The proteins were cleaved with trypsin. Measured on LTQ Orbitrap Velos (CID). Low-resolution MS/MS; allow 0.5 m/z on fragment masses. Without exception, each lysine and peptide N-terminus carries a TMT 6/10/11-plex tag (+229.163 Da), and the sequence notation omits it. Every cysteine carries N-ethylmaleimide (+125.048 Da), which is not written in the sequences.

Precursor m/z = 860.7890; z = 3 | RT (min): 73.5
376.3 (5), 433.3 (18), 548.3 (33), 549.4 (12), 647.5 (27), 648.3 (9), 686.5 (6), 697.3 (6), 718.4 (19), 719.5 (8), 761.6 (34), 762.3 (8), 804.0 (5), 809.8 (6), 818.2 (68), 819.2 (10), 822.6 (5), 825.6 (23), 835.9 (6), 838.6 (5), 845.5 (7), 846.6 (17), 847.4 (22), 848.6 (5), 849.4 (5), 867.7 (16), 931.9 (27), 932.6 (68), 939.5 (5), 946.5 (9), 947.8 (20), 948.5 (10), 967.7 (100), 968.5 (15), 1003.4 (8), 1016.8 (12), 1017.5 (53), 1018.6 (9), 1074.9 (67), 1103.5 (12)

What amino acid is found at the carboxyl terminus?
The residue is lysine (K).

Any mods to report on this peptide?
None.

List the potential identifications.
ALHEQEIDCQLVEAVDGK (99%)

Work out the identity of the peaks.
967.7 b14++ | 818.2 b11++ | 1074.9 b16++ | 761.6 b10++ | 548.3 y3 | 931.9 b13++ | 647.5 y4 | 847.4 y6 | 718.4 y5 | 433.3 y2 | 867.7 b12++ | 1016.8 b15++ | 549.4 y3 isotope | 1103.5 b17++ | 648.3 y4 isotope | 946.5 y7 | 719.5 y5 isotope | 697.3 b9++ | 376.3 y1 | 848.6 y6 isotope | 822.6 y12++

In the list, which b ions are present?
b9, b10, b11, b12, b13, b14, b15, b16 and b17.